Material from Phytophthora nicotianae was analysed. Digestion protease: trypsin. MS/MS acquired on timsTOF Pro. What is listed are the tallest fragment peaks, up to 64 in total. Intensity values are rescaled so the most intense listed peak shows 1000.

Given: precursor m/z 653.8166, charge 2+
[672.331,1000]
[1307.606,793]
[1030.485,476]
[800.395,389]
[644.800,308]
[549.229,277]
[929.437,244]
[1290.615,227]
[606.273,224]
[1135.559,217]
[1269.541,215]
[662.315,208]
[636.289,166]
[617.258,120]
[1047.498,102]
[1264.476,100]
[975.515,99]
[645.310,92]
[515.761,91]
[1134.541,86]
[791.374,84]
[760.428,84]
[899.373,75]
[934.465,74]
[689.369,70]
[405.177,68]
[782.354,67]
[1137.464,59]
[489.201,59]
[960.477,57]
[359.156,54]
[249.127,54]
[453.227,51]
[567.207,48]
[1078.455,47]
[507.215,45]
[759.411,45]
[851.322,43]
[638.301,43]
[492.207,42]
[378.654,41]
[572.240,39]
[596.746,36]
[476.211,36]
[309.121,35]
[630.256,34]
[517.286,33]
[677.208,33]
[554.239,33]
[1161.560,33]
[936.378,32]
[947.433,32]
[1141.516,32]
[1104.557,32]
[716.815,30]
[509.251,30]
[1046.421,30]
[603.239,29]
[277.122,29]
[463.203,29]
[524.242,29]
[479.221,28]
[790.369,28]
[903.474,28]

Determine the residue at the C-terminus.
Residue: arginine (R).

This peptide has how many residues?
13 residues long.

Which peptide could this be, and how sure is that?
TASSGLQLGSDDR
Match confidence: 99%
Lower-ranked matches: none found

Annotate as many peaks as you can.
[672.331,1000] unknown
[1307.606,793] unknown
[1030.485,476] y10-NH3
[800.395,389] unknown
[644.800,308] unknown
[549.229,277] y5
[929.437,244] unknown
[1290.615,227] unknown
[606.273,224] unknown
[1135.559,217] unknown
[1269.541,215] unknown
[662.315,208] y6
[636.289,166] unknown
[617.258,120] unknown
[1047.498,102] y10
[1264.476,100] unknown
[975.515,99] unknown
[645.310,92] unknown
[515.761,91] unknown
[1134.541,86] y11
[791.374,84] unknown
[760.428,84] unknown
[899.373,75] unknown
[934.465,74] unknown
[689.369,70] unknown
[405.177,68] y3
[782.354,67] unknown
[1137.464,59] unknown
[489.201,59] unknown
[960.477,57] y9
[359.156,54] unknown
[249.127,54] unknown
[453.227,51] unknown
[567.207,48] unknown
[1078.455,47] unknown
[507.215,45] unknown
[759.411,45] unknown
[851.322,43] unknown
[638.301,43] unknown
[492.207,42] y4
[378.654,41] unknown
[572.240,39] unknown
[596.746,36] unknown
[476.211,36] unknown
[309.121,35] unknown
[630.256,34] unknown
[517.286,33] unknown
[677.208,33] unknown
[554.239,33] unknown
[1161.560,33] unknown
[936.378,32] unknown
[947.433,32] unknown
[1141.516,32] unknown
[1104.557,32] unknown
[716.815,30] unknown
[509.251,30] unknown
[1046.421,30] unknown
[603.239,29] unknown
[277.122,29] unknown
[463.203,29] unknown
[524.242,29] unknown
[479.221,28] unknown
[790.369,28] y7
[903.474,28] unknown

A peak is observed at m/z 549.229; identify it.
The peak at m/z 549.229 belongs to y5, i.e. the last 5 residues (GSDDR), charge 1+.

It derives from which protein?
Peptidase M16 N-terminal domain-containing protein (L914_15125, W2MSX5), residues 53 to 65; it is shared, with other genes numbering 3.